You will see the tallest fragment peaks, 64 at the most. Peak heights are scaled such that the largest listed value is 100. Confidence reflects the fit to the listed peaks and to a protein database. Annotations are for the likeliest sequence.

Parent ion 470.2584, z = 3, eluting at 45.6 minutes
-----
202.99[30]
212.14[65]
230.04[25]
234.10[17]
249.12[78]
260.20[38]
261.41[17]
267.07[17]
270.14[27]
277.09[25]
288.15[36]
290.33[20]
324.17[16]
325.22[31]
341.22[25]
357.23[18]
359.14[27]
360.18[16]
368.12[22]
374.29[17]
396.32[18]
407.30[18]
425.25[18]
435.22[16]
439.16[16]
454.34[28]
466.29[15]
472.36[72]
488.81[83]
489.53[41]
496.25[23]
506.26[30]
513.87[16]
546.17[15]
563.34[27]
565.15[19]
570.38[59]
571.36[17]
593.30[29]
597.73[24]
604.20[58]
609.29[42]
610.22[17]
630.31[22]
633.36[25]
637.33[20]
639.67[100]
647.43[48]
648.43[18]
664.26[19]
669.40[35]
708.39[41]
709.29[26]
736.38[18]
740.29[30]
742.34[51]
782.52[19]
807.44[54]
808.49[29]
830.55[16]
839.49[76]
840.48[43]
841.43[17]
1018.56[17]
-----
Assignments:
260.20 y2 +IK
374.29 y3 +N
570.38 y5 +VP
669.40 y6 +V
782.52 y7 +L
839.49 y8 +G
488.81 y9^2 +H
604.20 y11^2 +TE
639.67 y12^2 +A
202.99 b2 +MA
740.29 b7
357.23 y3-NH3
571.36 y5 M+1
840.48 y8 M+1
Plausible peptides: {"MATEHGLVVPNIK": "99%"}
Modifications: none; Chemical formula: C62H105N17O18S; Precursor mass error: -0.7 ppm; Matched intensity: 31%; Precursor neutral mass: 1407.753 Da; Residues the ladder does not order: T3-E4, V9-P10, I12-K13

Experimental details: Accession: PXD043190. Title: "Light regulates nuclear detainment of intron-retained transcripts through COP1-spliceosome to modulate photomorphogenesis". Taxon: Arabidopsis thaliana. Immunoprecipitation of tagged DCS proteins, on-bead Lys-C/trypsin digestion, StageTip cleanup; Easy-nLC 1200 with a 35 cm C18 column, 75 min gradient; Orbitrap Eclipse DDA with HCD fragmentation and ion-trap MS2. Experimental condition: genotype: DCS5 overexpression (YFP tag); treatment: immunoprecipitation bait DCS5 (YFP tag). The digest was prepared with trypsin. Fragmentation by HCD. The fragment scans are low resolution (about ±0.5 m/z).